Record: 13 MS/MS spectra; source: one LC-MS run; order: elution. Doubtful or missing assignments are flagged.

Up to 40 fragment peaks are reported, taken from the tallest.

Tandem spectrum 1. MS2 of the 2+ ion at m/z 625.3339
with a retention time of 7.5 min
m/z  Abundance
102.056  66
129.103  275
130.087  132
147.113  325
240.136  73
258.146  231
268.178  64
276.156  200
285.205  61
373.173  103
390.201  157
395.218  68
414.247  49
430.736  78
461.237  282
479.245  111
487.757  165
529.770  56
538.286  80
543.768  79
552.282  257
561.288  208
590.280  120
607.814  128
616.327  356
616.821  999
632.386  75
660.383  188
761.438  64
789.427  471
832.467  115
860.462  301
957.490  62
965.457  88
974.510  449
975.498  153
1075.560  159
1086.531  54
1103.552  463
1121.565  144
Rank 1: KREFVEANEK (99%)
Annotated peaks:
y1 147.113
y2 276.156
y3 390.201
y4 461.237
y5 590.280
y8 965.457
y9 1121.565
y9(2+) 561.288
b2 285.205
b3 414.247
b5 660.383
b6 789.427
b6(2+) 395.218
b7 860.462
b7(2+) 430.736
b8 974.510
b8(2+) 487.757
b9 1103.552
b9(2+) 552.282
y1-18 129.103
y1-17 130.087
y2-18 258.146
y3-17 373.173
b2-17 268.178
b8-17 957.490
b8-17(2+) 479.245
b9-17 1086.531
b9-17(2+) 543.768
a5 632.386
a6 761.438
a7 832.467
a9 1075.560
parent-18(2+) 616.327
parent-17(2+) 616.821
immonium E 102.056

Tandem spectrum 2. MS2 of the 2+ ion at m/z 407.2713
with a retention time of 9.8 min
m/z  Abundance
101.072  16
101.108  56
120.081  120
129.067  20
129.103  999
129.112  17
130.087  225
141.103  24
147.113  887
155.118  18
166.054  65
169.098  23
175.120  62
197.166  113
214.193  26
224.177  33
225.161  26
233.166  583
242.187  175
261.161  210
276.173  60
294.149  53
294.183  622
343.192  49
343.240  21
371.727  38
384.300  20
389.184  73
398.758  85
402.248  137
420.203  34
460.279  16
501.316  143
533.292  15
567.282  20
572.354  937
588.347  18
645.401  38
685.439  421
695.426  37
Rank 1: KIAVGAVR (99%)
Annotated peaks:
y1 175.120
y4 402.248
y5 501.316
y6 572.354
y7 685.439
b2 242.187
b2-18 224.177
b2-17 225.161
a1 101.108
a2 214.193
parent-17(2+) 398.758
immonium R 129.112

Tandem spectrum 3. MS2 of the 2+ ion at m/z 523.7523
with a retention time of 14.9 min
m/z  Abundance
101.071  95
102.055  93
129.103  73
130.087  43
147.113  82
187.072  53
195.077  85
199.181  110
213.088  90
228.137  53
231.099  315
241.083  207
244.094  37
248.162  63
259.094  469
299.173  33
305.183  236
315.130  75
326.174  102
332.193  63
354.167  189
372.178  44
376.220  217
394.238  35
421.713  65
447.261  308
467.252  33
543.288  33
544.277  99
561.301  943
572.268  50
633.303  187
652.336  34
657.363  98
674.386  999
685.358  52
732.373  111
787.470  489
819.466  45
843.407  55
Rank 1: ADQVWDGQK (90%)
Annotated peaks:
y1 147.113
y3 332.193
y5 633.303
y6 732.373
b2 187.072
b3 315.130
y1-18 129.103
y1-17 130.087
y7-17 843.407
y7-18(2+) 421.713
immonium Q 101.071
Another precursor seems to contribute: EEILNAAGTK (2+, m/z 523.29): y2 248.162, b2 259.094, y3 305.183, b3 372.178, y4 376.220, y6 561.301, y7 674.386, y8 787.470

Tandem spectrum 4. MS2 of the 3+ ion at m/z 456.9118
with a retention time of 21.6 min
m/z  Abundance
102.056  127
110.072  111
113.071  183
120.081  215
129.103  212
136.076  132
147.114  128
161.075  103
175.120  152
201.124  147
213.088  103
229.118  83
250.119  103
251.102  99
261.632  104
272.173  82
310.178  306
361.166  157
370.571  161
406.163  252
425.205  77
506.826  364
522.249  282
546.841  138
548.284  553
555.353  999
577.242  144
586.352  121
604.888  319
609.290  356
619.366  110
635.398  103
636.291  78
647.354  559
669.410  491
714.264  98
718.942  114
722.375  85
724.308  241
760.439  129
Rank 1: YRVEVLSPDYK (99%)
Annotated peaks:
y1 147.114
y2 310.178
y3 425.205
y4(2+) 261.632
y5 609.290
y6 722.375
b4 548.284
b5 647.354
b6 760.439
y1-18 129.103
immonium E 102.056
immonium Y 136.076

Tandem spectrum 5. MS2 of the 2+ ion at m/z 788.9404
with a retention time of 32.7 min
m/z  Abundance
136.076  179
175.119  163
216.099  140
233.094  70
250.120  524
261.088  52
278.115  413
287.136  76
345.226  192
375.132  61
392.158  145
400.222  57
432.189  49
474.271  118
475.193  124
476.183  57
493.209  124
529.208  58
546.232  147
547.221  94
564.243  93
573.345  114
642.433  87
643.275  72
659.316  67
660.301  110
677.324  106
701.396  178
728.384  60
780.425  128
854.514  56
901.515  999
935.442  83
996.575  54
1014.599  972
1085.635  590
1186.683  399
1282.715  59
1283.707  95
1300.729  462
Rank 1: NFAFSRPDLLIAGR (60%)
Annotated peaks:
y1 175.119
y6 642.433
y8 854.514
b8 935.442
parent-17(2+) 780.425

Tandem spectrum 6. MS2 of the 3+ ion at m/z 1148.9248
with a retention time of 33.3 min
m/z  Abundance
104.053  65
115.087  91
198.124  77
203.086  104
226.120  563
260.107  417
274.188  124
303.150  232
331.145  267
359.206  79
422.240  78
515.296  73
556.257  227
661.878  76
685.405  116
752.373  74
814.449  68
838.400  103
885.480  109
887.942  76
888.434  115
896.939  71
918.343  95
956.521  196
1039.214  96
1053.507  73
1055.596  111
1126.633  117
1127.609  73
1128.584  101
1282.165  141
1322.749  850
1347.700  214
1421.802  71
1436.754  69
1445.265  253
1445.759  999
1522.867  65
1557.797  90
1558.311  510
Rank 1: MAGAPQPVMSSAGSGNHGITATVPVAVAAEGLGVSPR (90%)
Annotated peaks:
y3 359.206
y5 515.296
y7 685.405
y8 814.449
y9 885.480
y10 956.521
y11 1055.596
y12 1126.633
y14 1322.749
y14(2+) 661.878
y16 1522.867
y31(2+) 1445.265
y33(2+) 1557.797
b2 203.086
b3 260.107
b4 331.145
b6 556.257
b8 752.373
y31-17(2+) 1436.754
a4 303.150
PQ-28 internal 198.124
PQ internal 226.120
PQPV internal 422.240
immonium M 104.053

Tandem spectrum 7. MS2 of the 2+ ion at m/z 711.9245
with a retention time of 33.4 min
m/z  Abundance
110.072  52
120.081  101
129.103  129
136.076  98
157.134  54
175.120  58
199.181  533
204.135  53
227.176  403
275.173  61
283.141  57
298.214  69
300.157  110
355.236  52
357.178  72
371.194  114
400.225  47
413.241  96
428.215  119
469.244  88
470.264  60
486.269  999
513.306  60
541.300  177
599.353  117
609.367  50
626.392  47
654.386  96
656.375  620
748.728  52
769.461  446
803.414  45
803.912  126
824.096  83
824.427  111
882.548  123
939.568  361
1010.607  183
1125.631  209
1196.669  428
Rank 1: ILADAGLLGLPNAGK (99%)
Annotated peaks:
y2 204.135
y3 275.173
y5 486.269
y6 599.353
y7 656.375
y8 769.461
y9 882.548
y10 939.568
y11 1010.607
y12 1125.631
y13 1196.669
b2 227.176
b3 298.214
b4 413.241
b6 541.300
b7 654.386
y1-18 129.103
y5-17 469.244
a2 199.181
a6 513.306
a7 626.392
PNA internal 283.141
LAD internal 300.157
AGLL internal 355.236
DAGL internal 357.178
LADA internal 371.194

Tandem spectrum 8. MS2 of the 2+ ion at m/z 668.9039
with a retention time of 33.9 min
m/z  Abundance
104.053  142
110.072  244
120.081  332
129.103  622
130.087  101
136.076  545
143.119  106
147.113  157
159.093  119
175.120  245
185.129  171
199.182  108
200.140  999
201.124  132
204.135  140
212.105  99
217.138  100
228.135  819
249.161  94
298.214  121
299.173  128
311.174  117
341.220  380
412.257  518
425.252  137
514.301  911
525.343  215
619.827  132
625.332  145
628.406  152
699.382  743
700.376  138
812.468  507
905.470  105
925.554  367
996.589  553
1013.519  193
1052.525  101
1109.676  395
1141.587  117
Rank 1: NIIALLGQPNVGK (99%)
Annotated peaks:
y1 147.113
y2 204.135
y5 514.301
y7 699.382
y8 812.468
y9 925.554
y10 996.589
y11 1109.676
b2 228.135
b3 341.220
b4 412.257
b5 525.343
y1-18 129.103
y1-17 130.087
y6-17 625.332
a2 200.140
IA internal 185.129
PN internal 212.105
IIA internal 298.214
LGQ internal 299.173
PNV internal 311.174

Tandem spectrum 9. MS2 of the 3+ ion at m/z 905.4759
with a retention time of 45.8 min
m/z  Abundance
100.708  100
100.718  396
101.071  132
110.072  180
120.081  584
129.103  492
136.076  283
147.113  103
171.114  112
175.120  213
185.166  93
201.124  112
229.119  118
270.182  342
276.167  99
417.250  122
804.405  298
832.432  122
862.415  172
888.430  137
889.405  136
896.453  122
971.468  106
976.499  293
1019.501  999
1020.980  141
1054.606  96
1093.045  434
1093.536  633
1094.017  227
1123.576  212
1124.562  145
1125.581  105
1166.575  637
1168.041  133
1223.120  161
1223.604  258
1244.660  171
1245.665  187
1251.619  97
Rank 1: LGVIFFPAFDWAISPTHPEREER (90%)
Annotated peaks:
y1 175.120
y13(2+) 804.405
y17(2+) 1019.501
y18(2+) 1093.045
y19(2+) 1166.575
y20(2+) 1223.120
b2 171.114
b3 270.182
IS internal 201.124
GVIF internal 417.250
immonium H 110.072
immonium F 120.081

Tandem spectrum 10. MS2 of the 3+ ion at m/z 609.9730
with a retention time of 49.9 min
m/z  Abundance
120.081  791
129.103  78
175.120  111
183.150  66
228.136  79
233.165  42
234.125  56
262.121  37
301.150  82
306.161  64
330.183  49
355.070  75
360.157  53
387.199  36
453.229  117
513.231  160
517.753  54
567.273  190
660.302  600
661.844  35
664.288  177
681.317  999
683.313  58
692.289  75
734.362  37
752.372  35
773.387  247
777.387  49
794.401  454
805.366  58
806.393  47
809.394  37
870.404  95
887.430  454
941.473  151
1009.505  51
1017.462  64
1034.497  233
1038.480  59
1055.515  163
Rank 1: KGDPDFLNFLNNFMR (99%)
Annotated peaks:
y1 175.120
y2 306.161
y3 453.229
y4 567.273
y5 681.317
y6 794.401
y7 941.473
y8 1055.515
b3 301.150
b5 513.231
b6 660.302
b7 773.387
b7(2+) 387.199
b8 887.430
b9 1034.497
b9(2+) 517.753
y5-17 664.288
y8-17 1038.480
b8-17 870.404
LN internal 228.136
NF-28 internal 234.125
NF internal 262.121
PDF internal 360.157
immonium F 120.081

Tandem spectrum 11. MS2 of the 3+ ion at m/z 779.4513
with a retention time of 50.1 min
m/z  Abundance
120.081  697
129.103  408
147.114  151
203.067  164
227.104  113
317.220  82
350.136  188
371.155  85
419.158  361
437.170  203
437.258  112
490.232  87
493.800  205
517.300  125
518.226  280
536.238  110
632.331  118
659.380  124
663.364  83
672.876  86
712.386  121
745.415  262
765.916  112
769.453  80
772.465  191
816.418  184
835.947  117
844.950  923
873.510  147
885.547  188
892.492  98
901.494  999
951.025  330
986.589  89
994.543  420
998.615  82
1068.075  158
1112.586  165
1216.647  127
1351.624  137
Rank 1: EGIKVELVEDPEILIDGLLNK (90%)
Annotated peaks:
y1 147.114
y6 659.380
y7 772.465
y8 885.547
y9 998.615
b7 769.453
b10 1112.586
y1-18 129.103
Another precursor seems to contribute: SDFSVIGTWKDDIKIDAEAVK (3+, m/z 779.74): b2 203.067, y3 317.220, b3 350.136, b4 437.170, y5 517.300, b5 536.238, y6 632.331, y7 745.415, y8 873.510, y9 986.589, y11 1216.647, b12 1351.624

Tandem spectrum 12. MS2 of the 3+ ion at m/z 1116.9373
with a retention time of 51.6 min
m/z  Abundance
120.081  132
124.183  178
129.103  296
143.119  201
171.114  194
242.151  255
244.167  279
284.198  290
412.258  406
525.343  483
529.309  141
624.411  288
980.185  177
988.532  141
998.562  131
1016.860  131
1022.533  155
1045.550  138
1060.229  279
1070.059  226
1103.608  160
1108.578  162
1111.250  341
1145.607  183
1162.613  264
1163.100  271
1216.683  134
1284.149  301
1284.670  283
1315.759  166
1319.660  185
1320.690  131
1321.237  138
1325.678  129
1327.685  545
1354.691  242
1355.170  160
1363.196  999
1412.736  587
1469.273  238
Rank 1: AVLQLVASNEGKGQALDDVAEEIENILREPK (90%)
Annotated peaks:
y2 244.167
y4 529.309
y8 998.562
y19(2+) 1070.059
y21(2+) 1162.613
y23(2+) 1284.149
y24(2+) 1327.685
y25(2+) 1363.196
y26(2+) 1412.736
y27(2+) 1469.273
y28(3+) 1022.533
y29(3+) 1060.229
b2 171.114
b3 284.198
b4 412.258
b5 525.343
b6 624.411
y1-18 129.103
y25-17(2+) 1354.691
a2 143.119
parent-17(3+) 1111.250
LQ internal 242.151

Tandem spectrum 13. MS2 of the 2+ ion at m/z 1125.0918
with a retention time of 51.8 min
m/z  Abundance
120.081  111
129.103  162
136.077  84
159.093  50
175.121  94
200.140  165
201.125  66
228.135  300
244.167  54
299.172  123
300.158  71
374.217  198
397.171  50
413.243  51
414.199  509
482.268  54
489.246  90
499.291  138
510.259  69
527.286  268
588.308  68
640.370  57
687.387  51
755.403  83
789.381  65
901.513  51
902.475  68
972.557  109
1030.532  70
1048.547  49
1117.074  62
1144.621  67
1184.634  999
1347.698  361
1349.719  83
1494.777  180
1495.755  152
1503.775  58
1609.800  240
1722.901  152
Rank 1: NLADIIDFYPDATLVVDAAGR (90%)
Annotated peaks:
y1 175.121
y4 374.217
y5 489.246
y6 588.308
y7 687.387
y9 901.513
y10 972.557
y12 1184.634
y13 1347.698
y14 1494.777
y15 1609.800
y16 1722.901
b2 228.135
b3 299.172
b4 414.199
b5 527.286
b6 640.370
b7 755.403
b8 902.475
b4-17 397.171
b5-17 510.259
a2 200.140
a5 499.291
LAD internal 300.158
LADI internal 413.243
immonium F 120.081
immonium Y 136.077

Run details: Species in the dataset: Nitratidesulfovibrio vulgaris str. Hildenborough and Methanococcus maripaludis S2. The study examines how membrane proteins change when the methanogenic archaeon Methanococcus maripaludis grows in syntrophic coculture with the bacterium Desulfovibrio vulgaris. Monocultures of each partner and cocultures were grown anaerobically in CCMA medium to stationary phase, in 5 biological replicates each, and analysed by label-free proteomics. Recorded for this sample: material: whole cells; medium: CCMA medium, anaerobic, 37 °C; time: stationary phase. Digested with trypsin. Run on Orbitrap Exploris 480, fragmented with HCD.